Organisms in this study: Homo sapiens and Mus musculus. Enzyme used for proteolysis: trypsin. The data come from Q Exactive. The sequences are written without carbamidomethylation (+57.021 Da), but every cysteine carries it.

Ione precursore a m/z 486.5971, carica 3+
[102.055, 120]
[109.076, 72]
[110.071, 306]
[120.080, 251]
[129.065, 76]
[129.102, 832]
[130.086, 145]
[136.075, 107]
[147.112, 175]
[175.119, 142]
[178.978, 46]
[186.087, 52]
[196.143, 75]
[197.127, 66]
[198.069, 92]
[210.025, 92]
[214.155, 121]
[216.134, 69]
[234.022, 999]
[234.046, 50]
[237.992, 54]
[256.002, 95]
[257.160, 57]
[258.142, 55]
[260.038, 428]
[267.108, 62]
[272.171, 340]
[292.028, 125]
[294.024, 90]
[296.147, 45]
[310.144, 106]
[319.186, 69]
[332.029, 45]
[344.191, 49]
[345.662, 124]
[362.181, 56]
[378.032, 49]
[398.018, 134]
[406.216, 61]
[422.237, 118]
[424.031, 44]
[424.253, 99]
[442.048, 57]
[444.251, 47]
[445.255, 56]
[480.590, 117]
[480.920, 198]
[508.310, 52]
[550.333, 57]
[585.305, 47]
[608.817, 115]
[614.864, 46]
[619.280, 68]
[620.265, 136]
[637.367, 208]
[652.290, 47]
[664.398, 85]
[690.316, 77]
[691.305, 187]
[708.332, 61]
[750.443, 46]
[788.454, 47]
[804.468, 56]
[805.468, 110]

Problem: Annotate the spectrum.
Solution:
102.06 imm. E
110.07 imm. H
120.08 imm. F
129.10 y1-H2O
130.09 y1-NH3
147.11 y1
214.16 a2
257.16 y2-H2O
258.14 y2-NH3
310.14 b5-H2O++
319.19 y5++
345.66 b6-H2O++
362.18 b3-NH3
406.22 y10+++
422.24 y3
480.59 prec-H2O+++
480.92 prec-NH3+++
550.33 y4
608.82 y10++
619.28 b5-H2O
620.27 b5-NH3
637.37 y5
690.32 b6-H2O
691.31 b6-NH3
708.33 b6
750.44 y6
804.47 y7-NH3

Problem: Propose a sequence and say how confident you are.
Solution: QIHEEALSKFQK
Confidence: very strong